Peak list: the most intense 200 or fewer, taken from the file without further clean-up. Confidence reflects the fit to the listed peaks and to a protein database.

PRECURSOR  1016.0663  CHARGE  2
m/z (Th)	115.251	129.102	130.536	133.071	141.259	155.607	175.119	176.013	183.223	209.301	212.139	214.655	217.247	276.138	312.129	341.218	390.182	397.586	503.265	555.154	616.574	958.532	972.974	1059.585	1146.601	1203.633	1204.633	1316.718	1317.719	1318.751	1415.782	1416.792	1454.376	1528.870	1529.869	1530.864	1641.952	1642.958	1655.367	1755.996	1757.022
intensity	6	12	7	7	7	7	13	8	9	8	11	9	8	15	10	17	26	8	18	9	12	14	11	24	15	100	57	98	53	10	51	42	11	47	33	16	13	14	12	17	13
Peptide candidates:
- M[Oxidation]KNILVIGSTGQIGSELVR: 0.99
Calculated monoisotopic mass: 2030.1194 Da | Error: -0.7 ppm | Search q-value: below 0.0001 | Stretches of unproven order: M1-K2, G11-V18
Peak labels: 1203.633 [y12], 1316.718 [y13], 1204.633 [y12 iso1], 1317.719 [y13 iso1], 1415.782 [y14], 1528.870 [y15], 1416.792 [y14 iso1], 1529.869 [y15 iso1], 390.182 [b3], 1059.585 [y10], 503.265 [b4], 1755.996 [y17], 341.218 [int NIL], 1530.864 [y15 iso2], 1146.601 [y11], 276.138 [b2], 1642.958 [y16 iso1], 958.532 [y9], 175.119 [y1], 1641.952 [y16], 212.139 [b2-CH4SO]

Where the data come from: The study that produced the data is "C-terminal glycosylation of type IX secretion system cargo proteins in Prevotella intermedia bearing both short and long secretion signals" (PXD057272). Derived from Prevotella intermedia ATCC 25611 = DSM 20706. Sample conditions: strain: ATCC 25611; medium: brain-heart infusion and tryptic soy broth with hemin, vitamin K and cysteine; time: 24 h growth. Protease for the digest: trypsin. Instrument: Orbitrap Fusion Lumos.